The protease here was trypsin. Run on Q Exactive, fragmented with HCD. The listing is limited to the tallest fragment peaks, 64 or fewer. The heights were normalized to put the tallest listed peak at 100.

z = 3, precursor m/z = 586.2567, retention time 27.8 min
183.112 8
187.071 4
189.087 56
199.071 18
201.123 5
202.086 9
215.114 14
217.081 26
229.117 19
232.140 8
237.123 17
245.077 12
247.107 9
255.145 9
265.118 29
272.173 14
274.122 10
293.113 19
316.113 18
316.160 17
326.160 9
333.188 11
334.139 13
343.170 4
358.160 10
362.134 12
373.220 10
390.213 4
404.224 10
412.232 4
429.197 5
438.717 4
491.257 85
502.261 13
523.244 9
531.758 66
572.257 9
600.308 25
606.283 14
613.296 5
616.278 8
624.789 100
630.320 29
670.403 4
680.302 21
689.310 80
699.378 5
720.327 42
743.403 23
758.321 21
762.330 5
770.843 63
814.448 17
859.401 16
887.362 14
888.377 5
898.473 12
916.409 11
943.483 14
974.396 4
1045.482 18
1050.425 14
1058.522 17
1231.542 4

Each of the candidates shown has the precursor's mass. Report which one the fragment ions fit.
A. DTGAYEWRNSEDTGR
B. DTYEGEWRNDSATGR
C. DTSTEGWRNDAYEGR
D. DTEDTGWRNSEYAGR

Candidate B.

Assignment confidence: 99%
Peak labels:
187.071,internal-EG
189.087,a2+
199.071,b2-H2O+
215.114,y2-NH3+
217.081,b2+
232.140,y2+
237.123,internal-TY-CO
247.107,internal-TY-H2O
265.118,internal-TY
293.113,internal-YE
316.113,internal-EGE
316.160,y3-NH3+
333.188,y3+
362.134,b3-H2O+
404.224,y4+
438.717,y8++
491.257,y5+
523.244,y9-NH3++
531.758,y9++
572.257,internal-WRND
606.283,y6+
616.278,y11-NH3++
624.789,y11++
680.302,y12-H2O++
689.310,y12++
720.327,y7+
762.330,y13-NH3++
770.843,y13++
859.401,y8-NH3+
1045.482,y9-NH3+
1231.542,y11-NH3+